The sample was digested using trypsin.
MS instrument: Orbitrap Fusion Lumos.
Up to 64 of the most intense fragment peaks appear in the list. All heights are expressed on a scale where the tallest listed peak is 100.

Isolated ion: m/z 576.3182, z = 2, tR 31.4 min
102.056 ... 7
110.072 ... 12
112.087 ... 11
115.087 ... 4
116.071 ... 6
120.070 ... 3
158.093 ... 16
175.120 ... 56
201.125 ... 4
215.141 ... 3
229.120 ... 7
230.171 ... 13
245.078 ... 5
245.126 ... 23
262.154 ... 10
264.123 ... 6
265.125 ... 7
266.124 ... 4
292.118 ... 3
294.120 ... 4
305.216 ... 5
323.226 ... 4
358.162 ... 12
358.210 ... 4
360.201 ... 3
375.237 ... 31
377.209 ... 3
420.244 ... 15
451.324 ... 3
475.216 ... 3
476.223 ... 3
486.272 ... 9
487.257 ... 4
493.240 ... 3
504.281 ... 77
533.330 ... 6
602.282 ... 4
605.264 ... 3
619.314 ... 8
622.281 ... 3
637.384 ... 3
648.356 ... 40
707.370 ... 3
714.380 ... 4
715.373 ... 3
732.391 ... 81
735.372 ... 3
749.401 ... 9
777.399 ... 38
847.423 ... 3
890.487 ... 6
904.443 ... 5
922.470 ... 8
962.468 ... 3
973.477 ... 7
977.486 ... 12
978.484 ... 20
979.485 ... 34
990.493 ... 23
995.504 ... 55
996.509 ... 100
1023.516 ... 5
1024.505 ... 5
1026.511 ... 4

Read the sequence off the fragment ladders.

The precursor at m/z 576.3182, charge 2+, has a neutral mass of 1150.622 Da.

We read the y series from the C-terminus, starting from water plus a proton (19.018):
y1 175.120: +156.102 = R
y2 262.154: +87.034 = S
y3 375.237: +113.083 = L/I
y4 504.281: +129.044 = E
y5 619.314: +115.033 = D
y6 732.391: +113.077 = L/I
Interval from the last y ion to the full peptide (MH+): 419.24 = D with the terminal +304.21

b ions read from the N-terminal end; the starting point is a proton (1.007):
b1 420.244: +419.237 = D with the terminal +304.21
b2 533.330: +113.086 = L/I
b3 648.356: +115.026 = D
b4 777.399: +129.043 = E
b5 890.487: +113.088 = L/I
Last b -> MH+ - H2O (whole peptide): 243.13 = a gap, perhaps R + S

matched_peptide = [TMTpro]-DLDELSR; calculated_mass = 1150.615 Da. The mass differences alone cannot distinguish L from I.

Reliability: high
Fragment assignments:
ion	m/z
imm E	102.056
imm R-NH3	112.087
y1-NH3	158.093
y1	175.120
internal-LS	201.125
internal-LD	229.120
internal-DE	245.078
y2-NH3	245.126
y2	262.154
whole tag	305.216
internal-LDE	358.162
y3-NH3	358.210
y3	375.237
b1	420.244
y4-H2O	486.272
y4-NH3	487.257
y4	504.281
b2	533.330
y5-NH3	602.282
y5	619.314
b3	648.356
y6-H2O	714.380
y6-NH3	715.373
y6	732.391
a4	749.401
b4	777.399
b5	890.487